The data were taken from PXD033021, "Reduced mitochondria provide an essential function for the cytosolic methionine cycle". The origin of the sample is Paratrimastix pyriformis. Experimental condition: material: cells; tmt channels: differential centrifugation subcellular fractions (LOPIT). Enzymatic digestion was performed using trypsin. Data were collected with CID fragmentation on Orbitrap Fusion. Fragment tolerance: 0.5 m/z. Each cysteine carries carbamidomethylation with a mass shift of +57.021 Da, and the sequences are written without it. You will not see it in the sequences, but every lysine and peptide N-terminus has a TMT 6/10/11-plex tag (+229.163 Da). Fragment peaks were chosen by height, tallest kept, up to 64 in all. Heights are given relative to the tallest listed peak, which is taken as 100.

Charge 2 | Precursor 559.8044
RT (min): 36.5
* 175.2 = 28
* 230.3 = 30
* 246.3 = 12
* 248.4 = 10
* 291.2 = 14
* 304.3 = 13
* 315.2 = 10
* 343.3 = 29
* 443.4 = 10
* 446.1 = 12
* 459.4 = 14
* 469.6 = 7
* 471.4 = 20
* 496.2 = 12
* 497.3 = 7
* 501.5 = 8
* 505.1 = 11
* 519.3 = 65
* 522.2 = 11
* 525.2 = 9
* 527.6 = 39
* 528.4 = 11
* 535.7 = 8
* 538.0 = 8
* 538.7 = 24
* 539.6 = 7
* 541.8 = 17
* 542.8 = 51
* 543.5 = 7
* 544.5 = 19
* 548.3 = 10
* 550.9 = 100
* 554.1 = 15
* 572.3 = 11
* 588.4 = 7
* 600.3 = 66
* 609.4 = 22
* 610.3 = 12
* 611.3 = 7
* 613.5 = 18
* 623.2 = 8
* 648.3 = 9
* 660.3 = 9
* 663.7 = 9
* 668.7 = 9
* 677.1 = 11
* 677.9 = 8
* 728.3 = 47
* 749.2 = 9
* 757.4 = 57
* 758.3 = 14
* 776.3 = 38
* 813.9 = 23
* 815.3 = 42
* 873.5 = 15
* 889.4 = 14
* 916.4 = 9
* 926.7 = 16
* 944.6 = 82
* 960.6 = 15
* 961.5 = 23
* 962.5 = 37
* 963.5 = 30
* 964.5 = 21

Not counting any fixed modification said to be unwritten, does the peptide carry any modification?
Negative.

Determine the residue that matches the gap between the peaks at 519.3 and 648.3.
Between the peaks lies a gap of 129.0, matching glutamate (E), for which the residue mass is 129.0.

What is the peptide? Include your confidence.
LQEQSER, probability 95%

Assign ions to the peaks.
550.9 parent-H2O++
944.6 b(6)
600.3 b(3)
519.3 y(4)
728.3 b(4)
815.3 b(5)
776.3 y(6)
343.3 b(1)
175.2 y(1)
471.4 b(2)
304.3 y(2)
572.3 a(3)
443.4 a(2)
315.2 a(1)
648.3 y(5)

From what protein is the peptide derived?
14-3-3 protein epsilon (PAPYR_2795, A0ABQ8UP39), residues 15 to 21.

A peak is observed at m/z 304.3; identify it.
At m/z 304.3 the ion is y(2), which denotes the last 2 residues (ER), charge 1+.